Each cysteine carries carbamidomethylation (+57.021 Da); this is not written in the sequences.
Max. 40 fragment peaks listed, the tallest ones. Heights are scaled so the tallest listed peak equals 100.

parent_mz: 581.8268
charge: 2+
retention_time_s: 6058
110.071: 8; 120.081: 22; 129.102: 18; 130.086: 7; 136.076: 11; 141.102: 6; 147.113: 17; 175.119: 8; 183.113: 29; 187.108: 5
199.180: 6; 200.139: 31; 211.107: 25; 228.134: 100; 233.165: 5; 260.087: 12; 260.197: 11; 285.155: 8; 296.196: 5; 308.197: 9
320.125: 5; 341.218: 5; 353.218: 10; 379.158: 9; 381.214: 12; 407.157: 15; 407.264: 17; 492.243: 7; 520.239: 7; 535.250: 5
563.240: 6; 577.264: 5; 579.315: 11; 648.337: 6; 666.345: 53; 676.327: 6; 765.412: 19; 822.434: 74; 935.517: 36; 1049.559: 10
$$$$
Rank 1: LNLGVSGDFIK - 99%
Modifications: none
Matched intensity: 78%
Bonds covered: 9 of 10
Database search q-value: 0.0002
Species: Mus musculus
Residues whose order the peaks leave open: G7-D8
Peak annotations: {"147.113": "y1", "260.197": "y2", "407.264": "y3", "579.315": "y5", "666.345": "y6", "765.412": "y7", "822.434": "y8", "935.517": "y9", "1049.559": "y10", "228.134": "b2", "341.218": "b3", "129.102": "y1-H2O", "130.086": "y1-NH3", "648.337": "y6-H2O", "211.107": "b2-NH3", "381.214": "b4-NH3", "200.139": "a2", "187.108": "int. VS", "260.087": "int. SGD", "285.155": "int. NLG", "320.125": "int. GDF", "407.157": "int. SGDF", "120.081": "F immonium"}

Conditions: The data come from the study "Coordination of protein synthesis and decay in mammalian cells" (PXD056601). The sample was sourced from Mus musculus. FASP digestion (TCEP reduction, iodoacetamide alkylation, trypsin/LysC), C18 StageTip desalting; nanoLC on 50 cm C18 column, 150 min gradient, Orbitrap Exploris 480, data-dependent HCD acquisition, label-free quantification. The digesting enzyme was trypsin. Precursors were fragmented using HCD; instrument: Orbitrap Exploris 480.